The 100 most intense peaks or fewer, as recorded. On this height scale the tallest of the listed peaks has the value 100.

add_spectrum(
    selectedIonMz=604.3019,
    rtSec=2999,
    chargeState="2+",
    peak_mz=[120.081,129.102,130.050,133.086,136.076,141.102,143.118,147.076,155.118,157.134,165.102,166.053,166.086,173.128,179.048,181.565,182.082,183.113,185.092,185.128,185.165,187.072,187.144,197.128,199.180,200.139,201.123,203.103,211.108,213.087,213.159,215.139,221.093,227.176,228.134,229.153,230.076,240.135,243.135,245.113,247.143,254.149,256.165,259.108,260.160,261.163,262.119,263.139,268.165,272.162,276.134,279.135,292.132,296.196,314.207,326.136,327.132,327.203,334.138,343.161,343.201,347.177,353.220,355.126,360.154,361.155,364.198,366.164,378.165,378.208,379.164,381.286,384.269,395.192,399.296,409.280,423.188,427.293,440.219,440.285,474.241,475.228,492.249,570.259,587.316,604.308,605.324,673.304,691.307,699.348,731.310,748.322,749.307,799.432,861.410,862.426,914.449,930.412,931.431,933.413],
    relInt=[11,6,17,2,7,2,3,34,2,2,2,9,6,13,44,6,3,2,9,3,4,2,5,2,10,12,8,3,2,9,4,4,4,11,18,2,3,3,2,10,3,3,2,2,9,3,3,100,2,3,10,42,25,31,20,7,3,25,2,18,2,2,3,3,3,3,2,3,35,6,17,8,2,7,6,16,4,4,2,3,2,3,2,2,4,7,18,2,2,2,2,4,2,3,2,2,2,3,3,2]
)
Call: FQAQSEGISLQ
Confidence: 90%
Mods: none | Molecular formula: C52H82N14O19 | Monoisotopic mass: 1206.5881 Da | Explained intensity: 13% | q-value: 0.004 | Order not fixed by the main ion series: F1-Q2, A3-Q4, S5-E6
Assigned peaks: [(147.076, "y1"), (130.050, "y1-NH3"), (120.081, "immonium F"), (276.134, "b2"), (260.160, "y2"), (748.322, "b7"), (475.228, "b4"), (261.163, "y2 isotope"), (861.410, "b8"), (259.108, "b2-NH3"), (914.449, "y9-H2O"), (243.135, "y2-NH3"), (731.310, "b7-NH3"), (691.307, "b6")]

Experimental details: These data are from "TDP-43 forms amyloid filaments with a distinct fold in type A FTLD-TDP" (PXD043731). The sample originates from Homo sapiens. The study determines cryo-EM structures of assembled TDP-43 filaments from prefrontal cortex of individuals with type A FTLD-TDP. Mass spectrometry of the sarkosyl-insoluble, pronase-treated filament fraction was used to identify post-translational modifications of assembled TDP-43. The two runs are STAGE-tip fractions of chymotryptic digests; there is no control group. For digestion, chymotrypsin was used. MS/MS on Orbitrap Eclipse, fragmentation by HCD.